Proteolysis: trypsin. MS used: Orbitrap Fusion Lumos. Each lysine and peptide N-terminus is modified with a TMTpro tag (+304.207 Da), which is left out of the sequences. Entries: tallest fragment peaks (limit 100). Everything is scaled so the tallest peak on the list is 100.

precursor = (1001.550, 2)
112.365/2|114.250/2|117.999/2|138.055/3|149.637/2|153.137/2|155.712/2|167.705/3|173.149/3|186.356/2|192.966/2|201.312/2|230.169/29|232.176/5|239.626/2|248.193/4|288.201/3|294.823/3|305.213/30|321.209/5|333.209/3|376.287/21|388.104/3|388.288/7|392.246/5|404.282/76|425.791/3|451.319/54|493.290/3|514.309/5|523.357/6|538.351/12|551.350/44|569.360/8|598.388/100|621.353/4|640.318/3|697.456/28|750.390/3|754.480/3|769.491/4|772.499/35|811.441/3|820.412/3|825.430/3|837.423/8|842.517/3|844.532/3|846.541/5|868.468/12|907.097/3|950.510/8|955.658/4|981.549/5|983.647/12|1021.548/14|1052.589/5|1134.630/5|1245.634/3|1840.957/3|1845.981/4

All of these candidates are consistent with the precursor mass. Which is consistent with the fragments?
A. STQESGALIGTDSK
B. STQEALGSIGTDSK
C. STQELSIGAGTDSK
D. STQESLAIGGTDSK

STQESLAIGGTDSK, labeled D.

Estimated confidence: 99%
Peak labels:
cleaved tag: 305.213
b1: 392.246
y1: 451.319
b2: 493.290
y2: 538.351
b3: 621.353
b4: 750.390
y5: 811.441
b5: 837.423
y6: 868.468
b6: 950.510
y7: 981.549
b7: 1021.548
y8: 1052.589
b8: 1134.630